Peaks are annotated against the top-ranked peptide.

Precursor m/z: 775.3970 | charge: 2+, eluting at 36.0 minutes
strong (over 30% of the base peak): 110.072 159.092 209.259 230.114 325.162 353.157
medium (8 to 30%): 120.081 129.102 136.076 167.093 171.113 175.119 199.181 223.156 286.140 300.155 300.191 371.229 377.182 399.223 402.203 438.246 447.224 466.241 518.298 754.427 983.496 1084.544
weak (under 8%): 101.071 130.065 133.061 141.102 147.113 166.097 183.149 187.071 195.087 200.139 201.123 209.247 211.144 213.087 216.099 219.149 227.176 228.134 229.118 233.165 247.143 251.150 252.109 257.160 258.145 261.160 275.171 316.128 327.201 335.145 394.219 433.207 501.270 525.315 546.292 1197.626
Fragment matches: y1 +R at 175.119, y6 at 754.427, y9 +GGD at 983.496, y10 +T at 1084.544, y11 +I at 1197.626, b3 +TGG at 216.099, b4 +H at 353.157, b5 +I at 466.241, y2-NH3 at 257.160, b4-H2O at 335.145, a4 at 325.162, a5 at 438.246, GGH internal at 252.109, GDI internal at 286.140, imm H at 110.072, imm F at 120.081, imm Y at 136.076
Peptide: TGGHITGGDIYGFVR
Probability correct: 90%
Modified residues: none
Error: +7.1 ppm
Share of listed intensity explained: 35%
Observed mass: 1548.779 Da
Order taken from the database: T1-G3, G7-D9, I10-V14

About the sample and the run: The sample comes from Macrostomum lignano. Experimental condition: strain: DV1. Protease: trypsin. MS instrument: Q Exactive | fragmentation: HCD.